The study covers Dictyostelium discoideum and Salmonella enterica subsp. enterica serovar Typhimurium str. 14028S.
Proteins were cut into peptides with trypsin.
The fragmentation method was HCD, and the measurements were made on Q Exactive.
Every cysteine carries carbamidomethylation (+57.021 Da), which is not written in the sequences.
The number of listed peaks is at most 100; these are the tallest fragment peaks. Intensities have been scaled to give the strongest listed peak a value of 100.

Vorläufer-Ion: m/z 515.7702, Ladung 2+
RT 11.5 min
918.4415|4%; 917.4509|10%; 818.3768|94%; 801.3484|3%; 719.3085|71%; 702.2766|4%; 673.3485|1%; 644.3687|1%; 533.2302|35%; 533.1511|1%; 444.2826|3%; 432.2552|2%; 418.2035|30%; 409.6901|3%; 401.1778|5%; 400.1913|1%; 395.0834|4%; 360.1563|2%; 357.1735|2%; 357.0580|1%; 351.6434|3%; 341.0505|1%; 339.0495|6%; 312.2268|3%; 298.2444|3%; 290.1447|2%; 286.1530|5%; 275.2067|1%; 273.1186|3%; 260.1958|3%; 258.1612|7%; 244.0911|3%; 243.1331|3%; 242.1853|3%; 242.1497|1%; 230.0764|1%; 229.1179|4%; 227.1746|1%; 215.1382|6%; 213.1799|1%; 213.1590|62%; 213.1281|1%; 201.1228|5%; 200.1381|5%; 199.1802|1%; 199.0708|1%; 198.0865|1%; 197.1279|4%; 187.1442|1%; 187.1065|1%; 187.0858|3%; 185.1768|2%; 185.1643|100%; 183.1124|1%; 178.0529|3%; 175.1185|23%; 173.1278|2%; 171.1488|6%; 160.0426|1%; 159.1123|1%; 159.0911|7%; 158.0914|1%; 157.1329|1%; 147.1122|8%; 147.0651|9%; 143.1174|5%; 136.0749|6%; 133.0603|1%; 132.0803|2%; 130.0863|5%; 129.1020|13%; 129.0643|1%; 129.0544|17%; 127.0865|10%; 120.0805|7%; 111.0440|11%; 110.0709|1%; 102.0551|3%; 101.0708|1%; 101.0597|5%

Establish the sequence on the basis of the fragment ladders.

Precursor m/z 515.7702, charge 2+, neutral mass 1029.526 Da.

From the C-terminus, the y series, with water plus one proton (19.018) as its origin:
y1 175.1185: +156.1007 = R
y2 290.1447: +115.0262 = D
y3 418.2035: +128.0588 = Q
y4 533.2302: +115.0267 = D
y5 719.3085: +186.0783 = W
y6 818.3768: +99.0683 = V
y7 917.4509: +99.0741 = V
Delta mass, final y ion to intact peptide (MH+): 113.08 = L/I

b series read N-terminus first; origin at a proton (1.007):
b2 213.1590: +212.1517 = a gap that fits L/I + V (order open)
b3 312.2268: +99.0678 = V

The sequence assigned to this spectrum is LVVWDQDR, and its computed mass is 1029.524 Da. Telling L from I takes more than these masses.

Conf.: near certain
Assignments: imm Q 101.0708 | y1-NH3+ 158.0914 | imm W 159.0911 | y1+ 175.1185 | a2+ 185.1643 | b2+ 213.1590 | int. DQ 244.0911 | int. VW-CO 258.1612 | y2-NH3+ 273.1186 | int. VW 286.1530 | y2+ 290.1447 | b3+ 312.2268 | y5-NH3++ 351.6434 | y5++ 360.1563 | y3-H2O+ 400.1913 | y3-NH3+ 401.1778 | y6++ 409.6901 | y3+ 418.2035 | y4+ 533.2302 | y5-NH3+ 702.2766 | y5+ 719.3085 | y6-NH3+ 801.3484 | y6+ 818.3768 | y7+ 917.4509